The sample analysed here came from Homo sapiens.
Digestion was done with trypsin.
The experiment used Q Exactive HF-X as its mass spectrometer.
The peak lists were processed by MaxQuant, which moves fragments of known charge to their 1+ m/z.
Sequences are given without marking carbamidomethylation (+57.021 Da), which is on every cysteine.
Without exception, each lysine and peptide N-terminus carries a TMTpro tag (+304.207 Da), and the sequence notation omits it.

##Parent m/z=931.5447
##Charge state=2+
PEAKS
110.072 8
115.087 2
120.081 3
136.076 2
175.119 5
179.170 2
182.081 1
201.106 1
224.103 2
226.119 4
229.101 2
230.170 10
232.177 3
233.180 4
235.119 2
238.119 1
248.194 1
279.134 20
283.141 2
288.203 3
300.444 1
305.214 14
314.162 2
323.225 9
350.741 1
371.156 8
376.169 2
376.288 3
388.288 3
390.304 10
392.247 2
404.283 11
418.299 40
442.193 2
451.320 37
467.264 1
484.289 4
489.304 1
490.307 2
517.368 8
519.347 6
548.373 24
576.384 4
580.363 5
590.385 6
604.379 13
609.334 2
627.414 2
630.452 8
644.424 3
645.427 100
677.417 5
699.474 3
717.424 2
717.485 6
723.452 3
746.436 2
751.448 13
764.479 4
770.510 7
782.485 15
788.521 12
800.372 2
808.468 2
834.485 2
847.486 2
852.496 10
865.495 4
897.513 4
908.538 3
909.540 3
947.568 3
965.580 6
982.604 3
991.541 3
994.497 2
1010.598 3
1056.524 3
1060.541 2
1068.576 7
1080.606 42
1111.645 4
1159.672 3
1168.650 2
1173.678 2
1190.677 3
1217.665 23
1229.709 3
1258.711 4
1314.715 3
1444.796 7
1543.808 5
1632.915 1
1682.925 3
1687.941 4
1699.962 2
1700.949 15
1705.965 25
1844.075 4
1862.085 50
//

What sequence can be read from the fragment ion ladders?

The precursor sits at m/z 931.5447 with charge 2+, so the neutral mass is 1861.075 Da.

y ladder as read from the C-terminus, with water plus a proton (19.018) as the base:
y1 451.320: +432.302 = K(+304.21)
y2 548.373: +97.053 = P
y3 645.427: +97.054 = P
y4 782.485: +137.058 = H
y5 897.513: +115.028 = D
y6 1010.598: +113.085 = L/I
y7 1111.645: +101.047 = T
y8 1258.711: +147.066 = F
y9 1444.796: +186.085 = W
MH+ - last y ion: 417.29 = L/I with the terminal +304.21

We read the b series from the N-terminus, starting from a proton (1.007):
b1 418.299: +417.292 = L/I with the terminal +304.21
b2 604.379: +186.080 = W
b3 751.448: +147.069 = F
b4 852.496: +101.048 = T
b5 965.580: +113.084 = L/I
b6 1080.606: +115.026 = D
b7 1217.665: +137.059 = H
b8 1314.715: +97.050 = P
Remainder from the last b ion to MH+ minus water: 529.36 = a gap (could be K(+304.21) + P, in either order)

Peptide match LWFTLDHPPK; calc. mass 1861.075 Da. The steps do not tell L from I, so the letters chosen there are not shown by the ladders.

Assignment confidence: 99%
Matched peaks: y3 = 645.427; precursor = 1862.085; b6 = 1080.606; b1 = 418.299; y1 = 451.320; y2 = 548.373; b7 = 1217.665; y4 = 782.485; intact tag = 305.214; b2 = 604.379; b3 = 751.448; a1 = 390.304; b4 = 852.496; imm H = 110.072; y9 = 1444.796; b5 = 965.580; y7 = 1111.645; y5 = 897.513; y4-H2O = 764.479; a2 = 576.384; y8 = 1258.711; imm F = 120.081; b8 = 1314.715; b5-H2O = 947.568; a3 = 723.452; y6 = 1010.598; HP internal = 235.119; y3-H2O = 627.414; b7^2 = 609.334; b4-H2O = 834.485